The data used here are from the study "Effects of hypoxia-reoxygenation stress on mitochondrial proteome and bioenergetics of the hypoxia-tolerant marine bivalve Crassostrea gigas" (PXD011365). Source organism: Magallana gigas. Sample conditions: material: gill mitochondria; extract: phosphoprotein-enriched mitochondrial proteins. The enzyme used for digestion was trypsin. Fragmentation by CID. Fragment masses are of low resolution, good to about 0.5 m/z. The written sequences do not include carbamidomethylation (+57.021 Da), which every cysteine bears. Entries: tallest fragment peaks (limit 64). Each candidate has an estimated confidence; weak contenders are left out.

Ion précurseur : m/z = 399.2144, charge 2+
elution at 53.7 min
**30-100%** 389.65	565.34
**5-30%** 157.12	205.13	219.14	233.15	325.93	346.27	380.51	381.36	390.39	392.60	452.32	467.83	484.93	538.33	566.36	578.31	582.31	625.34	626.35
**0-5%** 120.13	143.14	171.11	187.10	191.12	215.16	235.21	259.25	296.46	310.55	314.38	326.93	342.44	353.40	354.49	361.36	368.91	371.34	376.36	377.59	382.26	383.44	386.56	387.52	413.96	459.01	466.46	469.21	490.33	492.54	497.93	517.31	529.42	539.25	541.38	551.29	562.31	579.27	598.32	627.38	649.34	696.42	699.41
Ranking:
#1 TMLASFK (prob. 90%)
Monoisotopic mass: 796.4153 Da
Mass error: -1.3 ppm
Matched intensity: 45%
Backbone bonds with an ion: 4 of 6
From protein: Calpain-A (CGI_10026186, K1Q056)
Neutral mass: 796.414 Da
Explained peaks: 120.13 -> imm. F | 205.13 -> a2 | 215.16 -> b2-H2O | 233.15 -> b2 | 346.27 -> b3 | 381.36 -> y3 | 382.26 -> y3 isotope | 390.39 -> p-H2O 2+ | 452.32 -> y4 | 565.34 -> y5 | 566.36 -> y5 isotope | 696.42 -> y6